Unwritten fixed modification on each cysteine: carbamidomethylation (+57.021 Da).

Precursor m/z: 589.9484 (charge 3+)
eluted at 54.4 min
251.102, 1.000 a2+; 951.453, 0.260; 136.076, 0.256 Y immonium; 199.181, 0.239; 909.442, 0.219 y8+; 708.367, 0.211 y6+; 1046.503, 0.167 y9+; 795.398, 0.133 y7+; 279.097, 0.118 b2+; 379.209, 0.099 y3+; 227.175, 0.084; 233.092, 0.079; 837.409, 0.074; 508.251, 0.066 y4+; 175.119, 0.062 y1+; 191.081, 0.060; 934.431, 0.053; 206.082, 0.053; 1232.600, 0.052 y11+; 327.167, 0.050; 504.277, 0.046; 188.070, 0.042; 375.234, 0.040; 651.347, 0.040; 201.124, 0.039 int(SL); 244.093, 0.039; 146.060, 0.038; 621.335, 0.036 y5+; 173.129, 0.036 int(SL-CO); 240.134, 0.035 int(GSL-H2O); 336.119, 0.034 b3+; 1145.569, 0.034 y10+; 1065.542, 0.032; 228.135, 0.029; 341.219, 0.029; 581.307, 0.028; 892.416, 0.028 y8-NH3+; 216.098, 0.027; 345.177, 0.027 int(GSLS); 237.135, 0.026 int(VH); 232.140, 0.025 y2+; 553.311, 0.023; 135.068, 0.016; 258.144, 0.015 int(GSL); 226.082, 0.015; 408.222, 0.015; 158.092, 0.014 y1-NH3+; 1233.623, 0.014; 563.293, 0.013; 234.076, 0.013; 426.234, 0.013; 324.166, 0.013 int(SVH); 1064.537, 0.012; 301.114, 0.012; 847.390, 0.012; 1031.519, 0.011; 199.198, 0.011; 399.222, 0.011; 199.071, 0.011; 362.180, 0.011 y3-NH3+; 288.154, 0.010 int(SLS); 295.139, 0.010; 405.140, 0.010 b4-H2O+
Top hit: DYGSLSVHNSSIEFGR
Conf.: secure
PTMs: none; Molecular formula: C76H114N22O27; Calculated mass: 1766.8224 Da; Precursor mass error: +0.6 ppm; Share of listed intensity explained: 64%; Backbone bonds with an ion: 13 of 15; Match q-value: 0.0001; Protein: Cysteine--tRNA ligase (cysS, P41259); Protein positions: 150-165; Species: Helicobacter pylori; Precursor neutral mass: 1766.823 Da
Probable co-eluting peptide: LLNEGFESLR [z=2] - b2+ 227.18 | b3+ 341.22 | y3+ 375.23 | y4+ 504.28 | y5+ 651.35 | y7+ 837.41 | y8+ 951.45 | y9+ 1064.54

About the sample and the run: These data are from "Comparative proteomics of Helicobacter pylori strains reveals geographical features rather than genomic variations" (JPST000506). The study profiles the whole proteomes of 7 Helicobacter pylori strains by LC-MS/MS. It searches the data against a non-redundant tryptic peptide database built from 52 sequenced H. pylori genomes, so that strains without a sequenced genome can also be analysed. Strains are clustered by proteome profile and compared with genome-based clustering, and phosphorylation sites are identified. Sample details: organism: Helicobacter pylori. Protein digestion was performed with trypsin.